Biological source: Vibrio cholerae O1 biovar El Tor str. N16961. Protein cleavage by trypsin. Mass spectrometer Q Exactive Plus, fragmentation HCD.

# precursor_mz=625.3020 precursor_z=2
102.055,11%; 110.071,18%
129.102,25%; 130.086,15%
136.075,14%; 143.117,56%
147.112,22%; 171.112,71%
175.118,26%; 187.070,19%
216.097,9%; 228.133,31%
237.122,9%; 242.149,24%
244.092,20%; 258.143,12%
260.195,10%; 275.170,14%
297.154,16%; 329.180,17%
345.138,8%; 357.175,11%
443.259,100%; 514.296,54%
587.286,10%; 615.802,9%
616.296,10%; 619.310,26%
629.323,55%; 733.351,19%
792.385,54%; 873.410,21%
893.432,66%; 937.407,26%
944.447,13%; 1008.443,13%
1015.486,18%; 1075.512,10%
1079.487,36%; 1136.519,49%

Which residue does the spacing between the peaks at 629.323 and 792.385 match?
It works out to 163.062, which fits tyrosine (Y) (residue mass 163.063).

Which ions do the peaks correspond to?
147.112 is y1 +K | 275.170 is y2 +Q | 443.259 is y4 +PA | 514.296 is y5 +A | 629.323 is y6 +D | 792.385 is y7 +Y | 893.432 is y8 +T | 1079.487 is y10 +GE | 1136.519 is y11 +G | 171.112 is b2 +LG | 228.133 is b3 +G | 357.175 is b4 +E | 129.102 is y1-H2O | 130.086 is y1-NH3 | 258.143 is y2-NH3 | 329.180 is y3-NH3 | 143.117 is a2 | 616.296 is prec-H2O²⁺ | 187.070 is internal GE | 244.092 is internal GGE | 297.154 is internal PAQ | 345.138 is internal GGET | 102.055 is imm(E) | 136.075 is imm(Y)

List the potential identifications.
{"LGGETYDAPAQK": 0.90}

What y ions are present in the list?
y1, y2, y4, y5, y6, y7, y8, y10 and y11.